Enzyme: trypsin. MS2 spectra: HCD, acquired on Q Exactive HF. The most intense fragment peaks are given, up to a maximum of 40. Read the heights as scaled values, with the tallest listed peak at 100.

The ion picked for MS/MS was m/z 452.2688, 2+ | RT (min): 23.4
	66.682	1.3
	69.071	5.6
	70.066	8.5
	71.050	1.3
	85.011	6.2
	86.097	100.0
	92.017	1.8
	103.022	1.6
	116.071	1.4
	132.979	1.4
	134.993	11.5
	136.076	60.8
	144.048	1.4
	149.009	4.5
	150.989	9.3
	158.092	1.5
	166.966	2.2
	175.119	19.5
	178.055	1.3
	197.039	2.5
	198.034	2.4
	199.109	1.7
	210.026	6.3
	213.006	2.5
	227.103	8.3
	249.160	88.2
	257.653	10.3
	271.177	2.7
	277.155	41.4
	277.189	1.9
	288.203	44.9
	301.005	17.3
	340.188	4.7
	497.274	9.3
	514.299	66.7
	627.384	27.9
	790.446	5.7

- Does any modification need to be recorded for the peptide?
  No, none.

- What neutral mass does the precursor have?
  Neutral mass = 2 × (m/z − 1.00728) = 902.523 Da.

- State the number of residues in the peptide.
  Residue count: 7.

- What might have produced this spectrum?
  IYIPELR, 0.99

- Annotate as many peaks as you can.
  imm. L/I	86.097
a2	249.160
y4	514.299
imm. Y	136.076
y2	288.203
b2	277.155
y5	627.384
y1	175.119
y4++	257.653
y4-NH3	497.274
imm. P	70.066
internal PE	227.103
y6	790.446
internal IPE	340.188
y2-NH3	271.177
internal PE-CO	199.109
y1-NH3	158.092